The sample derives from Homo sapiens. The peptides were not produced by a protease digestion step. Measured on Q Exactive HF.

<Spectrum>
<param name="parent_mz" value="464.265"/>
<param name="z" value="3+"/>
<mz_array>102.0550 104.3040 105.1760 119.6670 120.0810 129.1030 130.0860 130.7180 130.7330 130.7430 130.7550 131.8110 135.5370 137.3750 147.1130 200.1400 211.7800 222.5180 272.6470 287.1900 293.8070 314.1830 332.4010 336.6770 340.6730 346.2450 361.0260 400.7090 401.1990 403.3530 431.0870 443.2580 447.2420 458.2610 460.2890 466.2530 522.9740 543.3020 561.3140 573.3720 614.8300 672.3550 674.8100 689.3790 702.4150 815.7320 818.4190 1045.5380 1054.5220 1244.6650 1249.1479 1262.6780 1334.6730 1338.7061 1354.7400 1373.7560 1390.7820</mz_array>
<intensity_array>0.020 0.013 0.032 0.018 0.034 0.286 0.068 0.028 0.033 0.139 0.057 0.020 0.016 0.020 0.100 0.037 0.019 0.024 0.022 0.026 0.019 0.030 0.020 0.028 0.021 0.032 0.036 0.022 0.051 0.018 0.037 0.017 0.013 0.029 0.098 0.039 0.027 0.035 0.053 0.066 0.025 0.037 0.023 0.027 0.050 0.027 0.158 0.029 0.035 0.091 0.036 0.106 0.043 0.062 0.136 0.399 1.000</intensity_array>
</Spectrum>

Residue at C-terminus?
That is lysine (K).

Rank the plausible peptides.
1. KRFEQEINAKK (very strong, 99%)

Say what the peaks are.
102.0550,immonium E
120.0810,immonium F
129.1030,y1-18
130.0860,y1-17
147.1130,y1
272.6470,b4-17^2+
287.1900,y5^2+
314.1830,NAK internal
336.6770,b5-17^2+
346.2450,y3
400.7090,b6-18^2+
401.1990,b6-17^2+
443.2580,y4-17
458.2610,parent-18^3+
460.2890,y4
466.2530,b7^2+
543.3020,b4-18
561.3140,b4
573.3720,y5
689.3790,b5
702.4150,y6
818.4190,b6
1045.5380,b8
1244.6650,b10
1262.6780,y10
1390.7820,parent